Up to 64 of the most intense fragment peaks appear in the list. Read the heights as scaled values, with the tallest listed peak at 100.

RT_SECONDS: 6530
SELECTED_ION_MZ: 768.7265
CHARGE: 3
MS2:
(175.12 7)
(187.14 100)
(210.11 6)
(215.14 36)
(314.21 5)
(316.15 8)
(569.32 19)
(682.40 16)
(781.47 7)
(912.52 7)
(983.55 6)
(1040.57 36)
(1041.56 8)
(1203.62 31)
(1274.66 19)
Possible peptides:
1. TIVDTISDNAAYGAMVLGTVHR - 0.99
Formula: C99H162N28O33S; Calculated mass: 2303.1580 Da; Intensity explained: 96%; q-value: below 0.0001; Neutral mass: 2303.158 Da
Fragment annotation: [(175.12, "y1"), (569.32, "y5"), (682.40, "y6"), (781.47, "y7"), (912.52, "y8"), (983.55, "y9"), (1040.57, "y10"), (1203.62, "y11"), (1274.66, "y12"), (215.14, "b2"), (314.21, "b3"), (187.14, "a2"), (316.15, "internal-VDT")]

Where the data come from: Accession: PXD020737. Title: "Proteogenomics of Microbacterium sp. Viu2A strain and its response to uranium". organism=Microbacterium sp. Experimental condition: strain: Viu2A. The proteins were cleaved with trypsin. The experiment used Q Exactive HF as its mass spectrometer.